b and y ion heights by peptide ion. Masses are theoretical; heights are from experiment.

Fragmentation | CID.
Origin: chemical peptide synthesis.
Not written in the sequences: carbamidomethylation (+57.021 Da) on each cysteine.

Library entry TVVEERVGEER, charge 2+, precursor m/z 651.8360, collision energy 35
(201.123,50) b_2;
(300.192,20) b_3;
(304.162,760) y_2;
(373.201,220) y_6²⁺;
(429.234,60) b_4;
(433.204,20) y_3;
(437.723,420) y_7²⁺;
(490.226,120) y_4;
(502.244,20) y_8²⁺;
(551.778,40) y_9²⁺;
(589.294,160) y_5;
(601.312,20) y_10²⁺;
(714.378,80) b_6;
(745.395,50) y_6;
(813.446,40) b_7;
(870.468,50) b_8;
(874.438,10) y_7;
(999.511,1000) b_9;
(1003.480,10) y_8;
(1102.549,20) y_9;
(1128.553,280) b_10

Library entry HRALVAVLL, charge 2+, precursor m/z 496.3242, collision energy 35
(245.186,90) y_2;
(324.701,30) b_6²⁺;
(365.204,30) b_3;
(374.235,450) b_7²⁺;
(430.777,1000) b_8²⁺;
(478.288,120) b_4;
(577.357,30) b_5;
(648.394,40) b_6;
(747.462,280) b_7;
(860.547,120) b_8

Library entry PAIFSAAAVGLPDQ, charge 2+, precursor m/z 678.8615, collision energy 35
(262.103,20) y_2;
(359.156,450) y_3;
(429.250,10) b_4;
(472.240,50) y_4;
(529.262,720) y_5;
(587.319,40) b_6;
(628.330,410) y_6;
(658.356,60) b_7;
(699.367,80) y_7;
(729.393,320) b_8;
(770.404,50) y_8;
(828.461,1000) b_9;
(885.483,60) b_10;
(928.473,20) y_10;
(998.567,380) b_11;
(1075.542,30) y_11;
(1210.647,10) b_13

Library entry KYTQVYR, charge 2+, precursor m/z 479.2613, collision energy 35
(175.119,60) y_1;
(292.166,130) b_2;
(338.182,90) y_2;
(393.213,20) b_3;
(415.214,20) y_6²⁺;
(437.251,100) y_3;
(565.309,140) y_4;
(620.340,20) b_5;
(666.357,910) y_5;
(783.404,40) b_6;
(829.420,1000) y_6

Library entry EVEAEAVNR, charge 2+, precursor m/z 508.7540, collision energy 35
(175.119,40) y_1;
(229.118,90) b_2;
(289.162,730) y_2;
(330.177,80) y_6²⁺;
(358.161,50) b_3;
(388.230,610) y_3;
(394.698,130) y_7²⁺;
(429.198,40) b_4;
(444.233,20) y_8²⁺;
(459.267,1000) y_4;
(558.241,80) b_5;
(588.310,520) y_5;
(629.278,60) b_6;
(659.347,350) y_6;
(728.346,60) b_7;
(788.390,320) y_7;
(842.389,10) b_8

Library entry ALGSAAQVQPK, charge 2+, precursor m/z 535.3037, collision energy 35
(185.128,187) b_2;
(242.150,40) b_3;
(244.166,533) y_2;
(329.182,120) b_4;
(371.216,27) y_7²⁺;
(372.224,507) y_3;
(400.219,227) b_5;
(414.732,27) y_8²⁺;
(443.243,533) y_9²⁺;
(471.256,507) b_6;
(499.785,67) y_10²⁺;
(599.315,520) b_7;
(670.388,787) y_6;
(698.383,453) b_8;
(741.425,373) y_7;
(826.442,813) b_9;
(828.457,160) y_8;
(885.479,1000) y_9;
(923.495,13) b_10

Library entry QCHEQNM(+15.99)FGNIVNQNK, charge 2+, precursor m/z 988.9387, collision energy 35
(389.214,67) y_3;
(503.257,467) y_4;
(555.198,33) b_4;
(574.716,33) b_9²⁺;
(602.326,300) y_5;
(683.257,100) b_5;
(688.280,33) b_11²⁺;
(711.843,33) y_12²⁺;
(715.410,167) y_6;
(797.299,67) b_6;
(829.453,133) y_7;
(844.894,1000) y_14²⁺;
(886.474,300) y_8;
(915.886,100) b_15²⁺;
(924.909,600) y_15²⁺;
(944.335,233) b_7;
(1033.542,300) y_9;
(1091.403,67) b_8;
(1180.578,167) y_10;
(1262.468,33) b_10;
(1294.621,367) y_11;
(1375.552,133) b_11;
(1422.679,200) y_12;
(1474.620,300) b_12;
(1551.722,233) y_13;
(1588.663,100) b_13;
(1688.781,33) y_14;
(1716.722,33) b_14

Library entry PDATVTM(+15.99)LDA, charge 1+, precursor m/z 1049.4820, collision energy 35
(385.172,20) b_4;
(465.201,20) y_4;
(484.240,90) b_5;
(566.249,160) y_5;
(585.288,90) b_6;
(665.317,40) y_6;
(732.323,140) b_7;
(766.365,40) y_7;
(837.402,50) y_8;
(845.407,400) b_8;
(960.434,1000) b_9

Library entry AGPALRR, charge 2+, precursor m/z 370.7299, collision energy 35
(129.066,48) b_2;
(175.119,655) y_1;
(226.119,95) b_3;
(258.174,12) y_4²⁺;
(297.156,107) b_4;
(306.701,1000) y_5²⁺;
(331.220,107) y_2;
(335.211,500) y_6²⁺;
(410.240,60) b_5;
(444.304,155) y_3;
(515.341,71) y_4;
(566.341,417) b_6;
(612.394,24) y_5

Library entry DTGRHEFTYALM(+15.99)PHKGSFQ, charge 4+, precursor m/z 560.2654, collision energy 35
(217.082,42) b_2;
(235.122,62) y_6³⁺;
(284.135,83) b_5²⁺;
(294.145,42) y_2;
(315.479,21) b_8³⁺;
(348.657,354) b_6²⁺;
(352.180,42) y_6²⁺;
(369.833,21) b_9³⁺;
(393.512,21) b_10³⁺;
(400.706,292) y_7²⁺;
(422.191,688) b_7²⁺;
(430.204,62) b_4;
(431.207,42) b_11³⁺;
(432.213,125) y_11³⁺;
(438.198,21) y_4;
(465.896,83) y_12³⁺;
(472.715,396) b_8²⁺;
(474.224,125) y_8²⁺;
(480.219,188) b_12³⁺;
(512.570,104) b_13³⁺;
(514.919,83) y_13³⁺;
(530.766,104) y_9²⁺;
(566.293,229) y_5;
(567.263,271) b_5;
(589.765,708) b_10²⁺;
(603.619,42) y_15³⁺;
(619.962,62) b_16³⁺;
(646.307,979) b_11²⁺;
(647.816,667) y_11²⁺;
(648.972,500) b_17³⁺;
(655.653,104) y_16³⁺;
(674.660,854) y_17³⁺;
(696.306,146) b_6;
(698.340,1000) y_12²⁺;
(703.352,167) y_6;
(708.342,62) y_18³⁺;
(719.825,312) b_12²⁺;
(768.351,104) b_13²⁺;
(771.874,375) y_13²⁺;
(800.405,792) y_7;
(836.880,83) b_14²⁺;
(843.374,62) b_7;
(944.422,42) b_8;
(947.440,42) y_8;
(972.955,42) b_17²⁺